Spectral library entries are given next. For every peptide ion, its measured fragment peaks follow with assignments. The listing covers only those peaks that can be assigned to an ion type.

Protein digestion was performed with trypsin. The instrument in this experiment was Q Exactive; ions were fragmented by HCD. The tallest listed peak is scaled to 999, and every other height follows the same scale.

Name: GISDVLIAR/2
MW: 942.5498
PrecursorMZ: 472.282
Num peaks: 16
72.081 243 V immonium
86.097 385 L/I immonium
143.118 999 a2
171.113 268 b2
175.119 87 y1
183.113 53 internal-IS-H2O
201.123 146 internal-IS
203.066 39 internal-SD
246.155 56 y2
258.144 33 b3
302.134 40 internal-SDV
359.239 135 y3
571.393 182 y5
686.417 100 y6
698.412 29 b7
773.450 531 y7
Confidence: firm, 99%

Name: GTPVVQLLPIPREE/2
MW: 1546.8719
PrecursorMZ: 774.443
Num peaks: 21
148.060 111 y1
169.133 175 internal-PV-CO
197.128 198 internal-PV
228.134 77 a3
238.118 85 b3-H2O
296.197 124 internal-PVV
355.197 112 b4
424.255 120 internal-PVVQ
436.256 74 b5-H2O
454.263 80 b5
530.256 370 y4
537.339 134 internal-PVVQL
650.426 85 internal-PVVQLL
695.411 197 b7
740.393 999 y6
790.486 109 b8-H2O
808.496 78 b8
853.478 396 y7
966.563 210 y8
1094.621 274 y9
1193.687 147 y10
Confidence: firm, 99%